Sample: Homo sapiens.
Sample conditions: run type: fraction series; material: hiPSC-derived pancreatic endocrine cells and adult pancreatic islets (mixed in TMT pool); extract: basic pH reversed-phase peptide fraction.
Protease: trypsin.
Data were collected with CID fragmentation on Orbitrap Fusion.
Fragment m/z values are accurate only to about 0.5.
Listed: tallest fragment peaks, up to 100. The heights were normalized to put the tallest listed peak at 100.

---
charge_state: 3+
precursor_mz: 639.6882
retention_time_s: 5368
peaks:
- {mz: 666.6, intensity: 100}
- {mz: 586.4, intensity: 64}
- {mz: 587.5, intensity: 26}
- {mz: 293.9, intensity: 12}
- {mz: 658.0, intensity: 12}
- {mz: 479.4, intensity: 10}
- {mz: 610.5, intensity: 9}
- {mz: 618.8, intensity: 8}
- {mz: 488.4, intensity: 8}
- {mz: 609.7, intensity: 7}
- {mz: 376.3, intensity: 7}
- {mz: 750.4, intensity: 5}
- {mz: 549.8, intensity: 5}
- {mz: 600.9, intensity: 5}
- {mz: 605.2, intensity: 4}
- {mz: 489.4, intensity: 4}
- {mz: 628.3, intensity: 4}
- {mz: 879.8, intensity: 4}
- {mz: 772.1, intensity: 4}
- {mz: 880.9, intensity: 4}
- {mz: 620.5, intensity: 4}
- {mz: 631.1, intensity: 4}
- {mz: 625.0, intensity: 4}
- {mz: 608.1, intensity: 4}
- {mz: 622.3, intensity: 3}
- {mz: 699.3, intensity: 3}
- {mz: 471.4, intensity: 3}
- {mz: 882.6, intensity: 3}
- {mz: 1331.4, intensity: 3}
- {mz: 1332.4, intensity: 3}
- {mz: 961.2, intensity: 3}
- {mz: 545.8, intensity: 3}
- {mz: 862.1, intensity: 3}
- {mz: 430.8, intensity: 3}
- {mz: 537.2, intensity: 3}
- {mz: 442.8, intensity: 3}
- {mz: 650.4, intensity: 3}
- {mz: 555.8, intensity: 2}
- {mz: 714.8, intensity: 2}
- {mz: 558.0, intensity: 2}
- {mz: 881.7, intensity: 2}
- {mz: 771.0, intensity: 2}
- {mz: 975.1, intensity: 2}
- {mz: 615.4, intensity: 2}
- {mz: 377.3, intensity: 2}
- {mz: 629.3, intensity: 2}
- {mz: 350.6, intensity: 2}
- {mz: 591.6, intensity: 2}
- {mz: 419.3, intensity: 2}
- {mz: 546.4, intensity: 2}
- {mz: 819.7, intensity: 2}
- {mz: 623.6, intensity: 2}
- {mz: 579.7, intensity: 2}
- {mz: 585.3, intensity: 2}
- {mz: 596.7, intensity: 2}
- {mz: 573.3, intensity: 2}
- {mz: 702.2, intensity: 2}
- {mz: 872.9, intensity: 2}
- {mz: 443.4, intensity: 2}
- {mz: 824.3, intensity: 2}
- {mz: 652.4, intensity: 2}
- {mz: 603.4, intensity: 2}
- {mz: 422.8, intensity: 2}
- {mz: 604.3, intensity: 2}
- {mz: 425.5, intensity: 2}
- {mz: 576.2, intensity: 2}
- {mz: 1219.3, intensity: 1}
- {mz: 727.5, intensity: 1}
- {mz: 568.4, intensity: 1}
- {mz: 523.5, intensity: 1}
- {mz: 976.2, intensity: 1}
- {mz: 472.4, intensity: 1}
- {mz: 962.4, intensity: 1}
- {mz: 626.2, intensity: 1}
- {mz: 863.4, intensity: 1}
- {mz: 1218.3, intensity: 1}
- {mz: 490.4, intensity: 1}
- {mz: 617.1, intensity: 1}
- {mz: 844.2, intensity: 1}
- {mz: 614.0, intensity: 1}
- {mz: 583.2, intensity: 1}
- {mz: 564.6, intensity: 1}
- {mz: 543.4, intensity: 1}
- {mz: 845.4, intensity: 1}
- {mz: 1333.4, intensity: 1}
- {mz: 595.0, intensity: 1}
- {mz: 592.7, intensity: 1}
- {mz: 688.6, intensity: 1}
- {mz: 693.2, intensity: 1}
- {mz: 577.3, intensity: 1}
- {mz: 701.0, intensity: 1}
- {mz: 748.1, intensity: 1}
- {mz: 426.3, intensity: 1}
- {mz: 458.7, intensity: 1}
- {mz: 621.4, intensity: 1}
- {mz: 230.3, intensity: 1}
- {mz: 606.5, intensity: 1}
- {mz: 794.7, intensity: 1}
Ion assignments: y1 at 376.3; y3 at 586.4; y3^2 at 293.9; b5 at 615.4; b8^2 at 488.4; b9^2 at 545.8; b11^2 at 666.6; b8-18^2 at 479.4; b10-18^2 at 600.9; y1 iso1 at 377.3; y3 iso1 at 587.5
Candidate: [TMT6plex]-GPSSGSC[Carbamidomethyl]IDQLPIK[TMT6plex] [99%]
Chemical formula: C77[13C]8H143N19[15N]2O26S; Theoretical neutral mass: 1916.0443 Da; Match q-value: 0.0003; Stretches of unproven order: G1-G5, S6-I8, Q10-L11, P12-I13